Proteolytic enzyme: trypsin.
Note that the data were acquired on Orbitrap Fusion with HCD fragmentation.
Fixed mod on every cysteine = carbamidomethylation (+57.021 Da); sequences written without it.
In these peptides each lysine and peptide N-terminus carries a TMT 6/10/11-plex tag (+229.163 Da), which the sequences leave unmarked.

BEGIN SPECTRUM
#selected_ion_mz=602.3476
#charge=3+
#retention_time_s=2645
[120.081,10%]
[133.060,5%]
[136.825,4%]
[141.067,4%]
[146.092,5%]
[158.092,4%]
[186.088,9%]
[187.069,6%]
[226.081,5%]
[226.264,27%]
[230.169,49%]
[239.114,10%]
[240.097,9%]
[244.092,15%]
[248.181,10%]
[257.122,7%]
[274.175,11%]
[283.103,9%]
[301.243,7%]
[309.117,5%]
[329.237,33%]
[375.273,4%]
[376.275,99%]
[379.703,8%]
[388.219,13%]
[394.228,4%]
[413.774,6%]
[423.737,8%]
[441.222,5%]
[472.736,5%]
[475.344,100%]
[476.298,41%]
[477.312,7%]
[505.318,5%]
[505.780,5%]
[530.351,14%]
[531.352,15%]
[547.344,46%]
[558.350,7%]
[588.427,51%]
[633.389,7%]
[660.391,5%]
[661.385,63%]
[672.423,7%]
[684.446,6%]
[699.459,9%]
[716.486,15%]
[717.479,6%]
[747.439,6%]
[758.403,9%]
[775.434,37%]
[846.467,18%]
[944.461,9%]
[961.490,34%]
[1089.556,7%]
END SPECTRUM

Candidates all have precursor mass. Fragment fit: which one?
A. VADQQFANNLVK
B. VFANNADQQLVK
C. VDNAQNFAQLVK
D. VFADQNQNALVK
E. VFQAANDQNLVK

Option B.

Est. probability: 99%
Ion assignments:
376.275	y1+
475.344	y2+
588.427	y3+
716.486	y4+
329.237	b1+
547.344	b3+
661.385	b4+
775.434	b5+
846.467	b6+
961.490	b7+
1089.556	b8+
699.459	y4-NH3+
758.403	b5-NH3+
944.461	b7-NH3+
301.243	a1+
633.389	a4+
747.439	a5+
158.092	int. AN-CO
186.088	int. AN
187.069	int. AD
244.092	int. DQ
257.122	int. QQ
120.081	imm(F)
230.169	tag ion